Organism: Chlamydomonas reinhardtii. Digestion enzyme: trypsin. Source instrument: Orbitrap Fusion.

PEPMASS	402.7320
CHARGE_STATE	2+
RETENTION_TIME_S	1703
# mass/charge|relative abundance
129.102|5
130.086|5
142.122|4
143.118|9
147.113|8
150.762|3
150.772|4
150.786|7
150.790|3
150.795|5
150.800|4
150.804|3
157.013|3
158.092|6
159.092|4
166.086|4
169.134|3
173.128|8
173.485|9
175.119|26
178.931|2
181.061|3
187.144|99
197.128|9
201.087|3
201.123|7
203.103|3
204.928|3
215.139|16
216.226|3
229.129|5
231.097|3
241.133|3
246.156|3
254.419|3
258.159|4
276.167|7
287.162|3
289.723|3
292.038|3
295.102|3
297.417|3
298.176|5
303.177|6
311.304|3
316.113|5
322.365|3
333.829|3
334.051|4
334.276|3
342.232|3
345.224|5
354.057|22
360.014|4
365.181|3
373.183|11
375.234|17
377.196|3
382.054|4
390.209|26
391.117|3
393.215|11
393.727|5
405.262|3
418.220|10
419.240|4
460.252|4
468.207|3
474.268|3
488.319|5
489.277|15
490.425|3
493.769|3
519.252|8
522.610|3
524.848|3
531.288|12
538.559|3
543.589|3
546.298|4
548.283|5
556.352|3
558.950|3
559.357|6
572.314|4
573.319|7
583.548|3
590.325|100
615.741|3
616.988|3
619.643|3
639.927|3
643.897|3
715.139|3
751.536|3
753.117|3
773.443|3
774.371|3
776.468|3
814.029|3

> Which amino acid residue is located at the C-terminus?
Arginine, symbol R.

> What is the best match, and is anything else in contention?
TITVSGAR, 0.99

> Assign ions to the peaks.
y1-NH3 = 158.092, int(TV-CO) = 173.128, y1 = 175.119, a2 = 187.144, b2-H2O = 197.128, int(TV) = 201.123, b2 = 215.139, y2-NH3 = 229.129, y2 = 246.156, b3-H2O = 298.176, y3 = 303.177, y4-NH3 = 373.183, y4 = 390.209, p-H2O++ = 393.727, y5 = 489.277, y6-H2O = 572.314, y6 = 590.325

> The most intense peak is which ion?
The peak at m/z 590.325 belongs to y6, i.e. the last 6 residues (TVSGAR), charge 1+.

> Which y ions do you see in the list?
y1, y2, y3, y4, y5 and y6.